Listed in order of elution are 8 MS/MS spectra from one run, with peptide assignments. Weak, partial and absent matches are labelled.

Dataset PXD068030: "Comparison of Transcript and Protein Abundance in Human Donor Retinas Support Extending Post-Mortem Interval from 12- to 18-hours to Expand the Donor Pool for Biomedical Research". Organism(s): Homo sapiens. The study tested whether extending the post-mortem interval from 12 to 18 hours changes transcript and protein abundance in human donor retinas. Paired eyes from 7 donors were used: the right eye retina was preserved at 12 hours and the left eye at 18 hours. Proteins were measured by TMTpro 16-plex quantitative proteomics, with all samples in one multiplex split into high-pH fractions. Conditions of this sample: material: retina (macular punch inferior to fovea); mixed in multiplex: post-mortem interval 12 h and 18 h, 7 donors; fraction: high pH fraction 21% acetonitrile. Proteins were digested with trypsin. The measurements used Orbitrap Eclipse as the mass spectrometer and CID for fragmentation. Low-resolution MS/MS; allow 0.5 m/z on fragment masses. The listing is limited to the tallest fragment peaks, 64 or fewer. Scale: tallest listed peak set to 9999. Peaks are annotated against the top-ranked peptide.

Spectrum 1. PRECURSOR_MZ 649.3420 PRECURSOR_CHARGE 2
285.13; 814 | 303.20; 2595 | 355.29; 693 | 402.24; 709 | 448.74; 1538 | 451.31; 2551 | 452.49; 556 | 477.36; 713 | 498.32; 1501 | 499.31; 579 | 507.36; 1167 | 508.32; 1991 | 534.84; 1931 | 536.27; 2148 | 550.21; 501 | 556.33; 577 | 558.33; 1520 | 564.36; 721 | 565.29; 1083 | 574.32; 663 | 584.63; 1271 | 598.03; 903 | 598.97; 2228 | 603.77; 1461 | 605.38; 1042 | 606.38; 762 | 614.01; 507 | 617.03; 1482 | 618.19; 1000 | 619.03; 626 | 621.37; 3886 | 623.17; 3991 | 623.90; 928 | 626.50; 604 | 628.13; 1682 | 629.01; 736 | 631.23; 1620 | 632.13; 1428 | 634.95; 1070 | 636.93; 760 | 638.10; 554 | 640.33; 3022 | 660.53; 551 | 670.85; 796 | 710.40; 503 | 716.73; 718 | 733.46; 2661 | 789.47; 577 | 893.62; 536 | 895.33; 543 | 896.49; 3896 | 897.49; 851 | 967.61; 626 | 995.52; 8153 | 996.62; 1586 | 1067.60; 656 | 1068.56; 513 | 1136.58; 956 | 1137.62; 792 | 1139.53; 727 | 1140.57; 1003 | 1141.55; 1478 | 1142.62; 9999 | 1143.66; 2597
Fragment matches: {"y2": 303.20, "y3": 402.24, "y4": 565.29, "b2": 507.36, "b4": 733.46, "b5": 896.49, "b6": 995.52, "b7": 1142.62, "y2-18": 285.13, "a6": 967.61, "prec-18^2": 640.33, "b5 iso1": 897.49, "b6 iso1": 996.62, "b7 iso1": 1143.66}
Candidate peptides:
#1 (tmtpro)-TTPEYVFH [0.98]

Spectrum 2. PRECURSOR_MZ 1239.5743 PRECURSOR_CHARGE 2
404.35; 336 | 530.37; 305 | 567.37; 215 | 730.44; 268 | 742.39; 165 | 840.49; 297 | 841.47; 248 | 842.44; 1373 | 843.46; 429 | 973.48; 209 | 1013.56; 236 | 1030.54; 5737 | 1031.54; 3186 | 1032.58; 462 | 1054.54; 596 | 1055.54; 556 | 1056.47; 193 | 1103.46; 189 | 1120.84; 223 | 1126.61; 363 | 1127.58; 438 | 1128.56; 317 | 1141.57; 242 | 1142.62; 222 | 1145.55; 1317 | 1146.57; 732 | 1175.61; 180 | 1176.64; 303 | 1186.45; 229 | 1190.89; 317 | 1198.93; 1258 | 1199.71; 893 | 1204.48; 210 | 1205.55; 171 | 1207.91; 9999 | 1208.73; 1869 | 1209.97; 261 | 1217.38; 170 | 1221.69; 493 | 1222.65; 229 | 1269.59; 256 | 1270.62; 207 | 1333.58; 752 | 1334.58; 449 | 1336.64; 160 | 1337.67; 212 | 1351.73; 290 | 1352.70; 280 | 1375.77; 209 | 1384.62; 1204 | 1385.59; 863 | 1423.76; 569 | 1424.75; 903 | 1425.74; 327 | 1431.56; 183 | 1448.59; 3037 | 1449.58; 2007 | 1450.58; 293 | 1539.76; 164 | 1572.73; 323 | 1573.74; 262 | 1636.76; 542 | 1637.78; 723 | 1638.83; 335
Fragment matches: {"y4": 530.37, "y6": 730.44, "y8": 973.48, "y9": 1030.54, "y10": 1145.55, "y12": 1375.77, "y14": 1636.76, "b1": 404.35, "b2": 567.37, "b4": 842.44, "b6": 1103.46, "b7": 1204.48, "b8": 1333.58, "b9": 1448.59, "y9-17": 1013.56, "y10-18": 1127.58, "b7-18": 1186.45, "b9-17": 1431.56, "a7": 1176.64, "b4 iso1": 843.46, "y9 iso1": 1031.54, "y10 iso1": 1146.57, "b7 iso1": 1205.55, "b8 iso1": 1334.58, "b9 iso1": 1449.58}
Candidate peptides:
#1 (tmtpro)-VYC(cam)DM(ox)NTEN(deam)GGWTVIQNR [0.99]

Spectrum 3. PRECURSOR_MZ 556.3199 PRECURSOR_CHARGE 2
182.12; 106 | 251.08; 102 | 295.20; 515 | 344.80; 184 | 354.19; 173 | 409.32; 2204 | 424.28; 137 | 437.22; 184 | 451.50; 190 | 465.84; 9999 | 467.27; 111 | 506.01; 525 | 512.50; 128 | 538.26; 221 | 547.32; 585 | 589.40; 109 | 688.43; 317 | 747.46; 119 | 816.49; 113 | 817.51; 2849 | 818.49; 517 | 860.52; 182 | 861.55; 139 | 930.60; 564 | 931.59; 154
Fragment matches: {"y1": 182.12, "y2": 295.20, "y3": 424.28, "b3": 589.40, "b4": 688.43, "b5": 817.51, "b6": 930.60, "prec-18^2": 547.32, "b5 iso1": 818.49, "b6 iso1": 931.59}
Candidate peptides:
#1 (tmtpro)-VANVELY [0.98]

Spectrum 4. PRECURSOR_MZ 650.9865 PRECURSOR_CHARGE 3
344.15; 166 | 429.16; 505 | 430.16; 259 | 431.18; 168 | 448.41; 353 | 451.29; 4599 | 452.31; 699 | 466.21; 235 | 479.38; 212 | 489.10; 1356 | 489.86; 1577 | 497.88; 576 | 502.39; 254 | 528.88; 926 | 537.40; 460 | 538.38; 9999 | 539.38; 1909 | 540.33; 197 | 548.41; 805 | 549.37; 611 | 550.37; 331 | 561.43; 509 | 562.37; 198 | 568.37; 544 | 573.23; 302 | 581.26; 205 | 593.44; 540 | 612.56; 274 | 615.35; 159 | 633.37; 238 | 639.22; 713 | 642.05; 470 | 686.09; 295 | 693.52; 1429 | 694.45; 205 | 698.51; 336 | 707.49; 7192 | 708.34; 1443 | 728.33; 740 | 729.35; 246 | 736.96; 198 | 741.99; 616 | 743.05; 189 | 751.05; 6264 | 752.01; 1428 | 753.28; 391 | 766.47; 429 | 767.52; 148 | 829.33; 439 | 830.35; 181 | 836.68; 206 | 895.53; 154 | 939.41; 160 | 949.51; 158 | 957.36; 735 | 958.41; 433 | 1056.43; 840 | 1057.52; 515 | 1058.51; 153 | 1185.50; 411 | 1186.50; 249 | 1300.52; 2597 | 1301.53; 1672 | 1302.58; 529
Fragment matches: {"y1": 451.29, "y2": 538.38, "y4": 766.47, "y5": 895.53, "y6^2": 497.88, "y9^2": 612.56, "y10^2": 686.09, "b4": 466.21, "b5": 581.26, "b6": 728.33, "b7": 829.33, "b9": 957.36, "b9^2": 479.38, "b10": 1056.43, "b10^2": 528.88, "b11": 1185.50, "b11^2": 593.44, "b12": 1300.52, "b13^2": 707.49, "b14^2": 751.05, "y3-18": 633.37, "y1 iso1": 452.31, "y2 iso1": 539.38, "b6 iso1": 729.35, "y4 iso1": 767.52, "b7 iso1": 830.35, "b9 iso1": 958.41, "b10 iso1": 1057.52, "b11 iso1": 1186.50, "b12 iso1": 1301.53}
Candidate peptides:
#1 TC(cam)GFDFTGAVEDISK(tmtpro) [0.99]

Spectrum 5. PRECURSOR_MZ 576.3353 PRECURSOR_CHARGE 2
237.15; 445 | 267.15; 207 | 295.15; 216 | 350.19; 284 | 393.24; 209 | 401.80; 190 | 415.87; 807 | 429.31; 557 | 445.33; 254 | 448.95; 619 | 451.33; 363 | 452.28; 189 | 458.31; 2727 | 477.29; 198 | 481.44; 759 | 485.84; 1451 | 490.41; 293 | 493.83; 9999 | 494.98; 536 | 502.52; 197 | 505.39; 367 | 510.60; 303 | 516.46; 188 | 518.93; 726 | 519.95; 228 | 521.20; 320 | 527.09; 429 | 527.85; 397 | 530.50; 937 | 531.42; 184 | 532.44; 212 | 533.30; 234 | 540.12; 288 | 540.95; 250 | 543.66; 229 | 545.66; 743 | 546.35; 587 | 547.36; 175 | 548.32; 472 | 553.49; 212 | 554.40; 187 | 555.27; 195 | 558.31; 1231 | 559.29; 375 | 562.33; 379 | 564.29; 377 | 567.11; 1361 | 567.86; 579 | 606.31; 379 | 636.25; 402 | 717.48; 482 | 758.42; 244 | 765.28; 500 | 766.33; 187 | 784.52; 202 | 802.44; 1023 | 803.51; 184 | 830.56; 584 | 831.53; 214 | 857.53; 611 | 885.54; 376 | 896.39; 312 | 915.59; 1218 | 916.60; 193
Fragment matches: {"y2": 237.15, "y3": 350.19, "y5": 546.35, "b2": 477.29, "b3": 606.31, "b5": 802.44, "b6": 915.59, "y7-18": 758.42, "b5-18": 784.52, "prec-18^2": 567.11, "y5 iso1": 547.36, "b5 iso1": 803.51, "b6 iso1": 916.60}
Candidate peptides:
#1 (tmtpro)-ATEPVIAF [0.80]

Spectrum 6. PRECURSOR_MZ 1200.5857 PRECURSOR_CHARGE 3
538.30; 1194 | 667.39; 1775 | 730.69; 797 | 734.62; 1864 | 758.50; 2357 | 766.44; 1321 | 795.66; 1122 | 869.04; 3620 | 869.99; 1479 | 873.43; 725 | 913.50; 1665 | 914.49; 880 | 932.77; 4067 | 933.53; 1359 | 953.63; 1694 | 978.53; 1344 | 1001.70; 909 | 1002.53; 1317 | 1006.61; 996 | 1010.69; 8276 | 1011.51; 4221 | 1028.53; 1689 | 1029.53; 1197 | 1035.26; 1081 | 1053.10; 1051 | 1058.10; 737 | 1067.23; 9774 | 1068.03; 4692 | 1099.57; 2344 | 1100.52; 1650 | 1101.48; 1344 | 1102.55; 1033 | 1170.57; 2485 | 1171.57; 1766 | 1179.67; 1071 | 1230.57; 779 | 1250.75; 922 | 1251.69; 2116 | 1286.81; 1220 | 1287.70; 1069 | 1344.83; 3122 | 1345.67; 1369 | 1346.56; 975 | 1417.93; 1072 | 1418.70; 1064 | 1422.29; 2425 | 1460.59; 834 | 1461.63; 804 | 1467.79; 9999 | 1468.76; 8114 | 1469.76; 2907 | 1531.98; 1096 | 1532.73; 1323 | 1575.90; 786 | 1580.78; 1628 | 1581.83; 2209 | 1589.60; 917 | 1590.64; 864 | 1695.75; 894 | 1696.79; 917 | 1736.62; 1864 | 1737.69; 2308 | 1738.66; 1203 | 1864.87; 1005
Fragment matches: {"y2": 538.30, "y3": 667.39, "y4": 766.44, "y5": 913.50, "y6": 1028.53, "y7": 1099.57, "y8": 1170.57, "y11": 1467.79, "y11^2": 734.62, "y12": 1580.78, "y13": 1695.75, "y15^2": 932.77, "b5": 873.43, "b6": 1002.53, "b8": 1230.57, "b10": 1460.59, "b10^2": 730.69, "b11": 1589.60, "b12": 1736.62, "b12^2": 869.04, "b15^2": 1010.69, "b16^2": 1067.23, "b21^2": 1286.81, "b23^2": 1417.93, "b25^2": 1531.98, "b16-18^2": 1058.10, "y5 iso1": 914.49, "y6 iso1": 1029.53, "y7 iso1": 1100.52, "y8 iso1": 1171.57, "b10 iso1": 1461.63, "y11 iso1": 1468.76, "b11 iso1": 1590.64, "y13 iso1": 1696.79, "b12 iso1": 1737.69}
Candidate peptides:
#1 (tmtpro)-SHC(cam)IAEVEN(deam)DEM(ox)PADLPSLAADFVESK(tmtpro) [0.95]

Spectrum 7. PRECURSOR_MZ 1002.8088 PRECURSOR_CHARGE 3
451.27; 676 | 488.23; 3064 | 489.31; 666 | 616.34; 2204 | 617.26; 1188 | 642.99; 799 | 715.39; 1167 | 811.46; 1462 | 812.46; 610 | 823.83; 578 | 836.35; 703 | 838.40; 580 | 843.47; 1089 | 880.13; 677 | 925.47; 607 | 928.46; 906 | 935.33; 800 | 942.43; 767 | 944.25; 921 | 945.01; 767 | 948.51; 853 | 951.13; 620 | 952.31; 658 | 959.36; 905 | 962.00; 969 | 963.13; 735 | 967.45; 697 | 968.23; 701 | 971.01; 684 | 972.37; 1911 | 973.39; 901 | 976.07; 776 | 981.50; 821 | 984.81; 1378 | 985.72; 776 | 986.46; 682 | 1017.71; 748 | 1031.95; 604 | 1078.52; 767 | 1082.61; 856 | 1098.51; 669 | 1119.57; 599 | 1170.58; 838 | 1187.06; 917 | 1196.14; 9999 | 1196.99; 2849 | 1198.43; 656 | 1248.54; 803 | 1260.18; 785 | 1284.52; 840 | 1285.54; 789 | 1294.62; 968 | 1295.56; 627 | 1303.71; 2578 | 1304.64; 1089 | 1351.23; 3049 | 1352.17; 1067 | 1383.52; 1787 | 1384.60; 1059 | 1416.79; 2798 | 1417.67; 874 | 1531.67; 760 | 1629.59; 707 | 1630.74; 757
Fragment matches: {"y4": 488.23, "y5": 616.34, "y6": 715.39, "y7": 843.47, "y8": 972.37, "y9": 1119.57, "y10": 1248.54, "b4": 811.46, "b9": 1284.52, "b10": 1383.52, "b12": 1629.59, "b14^2": 944.25, "b16^2": 1082.61, "b18^2": 1196.14, "b19^2": 1260.18, "b20^2": 1303.71, "b22^2": 1416.79, "y18-18^2": 1031.95, "b14-18^2": 935.33, "b18-18^2": 1187.06, "b20-18^2": 1294.62, "b21-18^2": 1351.23, "y4 iso1": 489.31, "y5 iso1": 617.26, "y8 iso1": 973.39, "b9 iso1": 1285.54, "b10 iso1": 1384.60, "b12 iso1": 1630.74}
Candidate peptides:
#1 (tmtpro)-MFDLN(deam)GDGEVDMEEFEQVQSIIR [0.75]

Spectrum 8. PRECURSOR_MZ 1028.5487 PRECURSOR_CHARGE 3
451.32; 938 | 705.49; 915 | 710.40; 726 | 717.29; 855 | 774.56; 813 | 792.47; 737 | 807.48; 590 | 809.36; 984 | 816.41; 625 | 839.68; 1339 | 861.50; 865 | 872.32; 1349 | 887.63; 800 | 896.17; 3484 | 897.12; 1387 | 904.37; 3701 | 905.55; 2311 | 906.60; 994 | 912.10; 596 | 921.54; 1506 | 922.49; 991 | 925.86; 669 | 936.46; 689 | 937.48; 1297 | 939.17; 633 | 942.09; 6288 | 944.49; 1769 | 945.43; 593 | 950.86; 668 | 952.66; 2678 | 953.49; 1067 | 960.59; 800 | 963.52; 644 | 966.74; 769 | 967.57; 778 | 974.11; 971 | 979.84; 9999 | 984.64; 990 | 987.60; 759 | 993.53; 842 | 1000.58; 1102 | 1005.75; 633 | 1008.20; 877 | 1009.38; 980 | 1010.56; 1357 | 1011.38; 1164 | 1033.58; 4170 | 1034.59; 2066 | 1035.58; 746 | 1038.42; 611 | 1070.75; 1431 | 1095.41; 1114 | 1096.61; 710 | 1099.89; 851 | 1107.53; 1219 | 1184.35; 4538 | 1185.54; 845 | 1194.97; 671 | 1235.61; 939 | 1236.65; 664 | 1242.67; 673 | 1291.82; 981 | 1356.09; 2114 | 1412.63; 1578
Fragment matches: {"y6": 717.29, "y7": 816.41, "y8": 944.49, "y11": 1242.67, "b4": 705.49, "b5": 792.47, "b7": 1033.58, "b13^2": 807.48, "b14^2": 872.32, "b15^2": 921.54, "b18^2": 1070.75, "b20^2": 1184.35, "b23^2": 1356.09, "b24^2": 1412.63, "b5-18": 774.56, "b6-18": 887.63, "y8 iso1": 945.43, "b7 iso1": 1034.59}
Candidate peptides:
#1 (tmtpro)-ATDLSIQPPSADLEVQAVQVDVELLE [0.90]